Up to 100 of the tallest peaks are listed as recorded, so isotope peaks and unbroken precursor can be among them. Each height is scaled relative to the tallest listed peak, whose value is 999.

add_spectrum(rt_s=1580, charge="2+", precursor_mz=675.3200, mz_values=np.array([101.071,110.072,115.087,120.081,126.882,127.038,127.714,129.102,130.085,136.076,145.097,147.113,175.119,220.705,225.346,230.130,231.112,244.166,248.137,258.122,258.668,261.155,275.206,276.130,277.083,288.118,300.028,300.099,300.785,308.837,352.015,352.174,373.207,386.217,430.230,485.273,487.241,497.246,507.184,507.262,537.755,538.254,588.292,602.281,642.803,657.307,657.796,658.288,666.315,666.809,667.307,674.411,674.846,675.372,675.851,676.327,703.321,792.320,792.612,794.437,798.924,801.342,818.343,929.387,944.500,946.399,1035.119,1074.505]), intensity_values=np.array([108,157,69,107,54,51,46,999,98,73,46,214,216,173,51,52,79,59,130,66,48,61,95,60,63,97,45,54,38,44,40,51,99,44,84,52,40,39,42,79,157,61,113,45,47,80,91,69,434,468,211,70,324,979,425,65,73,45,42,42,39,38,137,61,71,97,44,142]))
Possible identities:
  QFKQDDGTGPEK (confidence 99%)
Mods: none
Theoretical neutral mass: 1348.6259 Da
Precursor mass error: -0.3 ppm
Intensity explained: 48%
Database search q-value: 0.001
Protein: Far upstream element-binding protein 2 (KHSRP, Q92945)
Precursor neutral mass: 1348.625 Da
Peptide ends: one end was not made by the enzyme
Order not fixed by the main ion series: Q1-F2, G7-T8
Labelled peaks:
129.10,y(1)-H2O
666.81,prec-NH3++
666.32,prec-H2O++
147.11,y(1)
667.31,prec-NH3++ isotope
537.76,b(10)++
1074.51,b(10)
818.34,y(8)
248.14,a(2)
588.29,y(6)
101.07,a(1)
120.08,Imm-F
373.21,y(3)
130.09,y(1)-NH3
946.40,y(9)
430.23,y(4)
703.32,y(7)
258.12,b(2)-H2O
538.25,b(10)++ isotope
929.39,y(9)-NH3
276.13,b(2)
602.28,y(11)-H2O++
386.22,b(3)-H2O
801.34,b(7)-H2O

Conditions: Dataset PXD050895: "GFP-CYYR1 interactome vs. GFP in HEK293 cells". Species sampled: Homo sapiens. The study asks which proteins interact with the previously uncharacterised protein CYYR1. HEK293 cells were transfected with GFP-CYYR1 or GFP alone, and lysates were purified on GFP-Trap resin and compared by label-free quantitative proteomics, with five biological replicates per condition. Sample conditions: strain: HEK293; material: cell lysate; extract: GFP-Trap affinity pull-down. Enzyme used for proteolysis: trypsin. For these measurements the instrument was Q Exactive HF-X and fragmentation was done by HCD.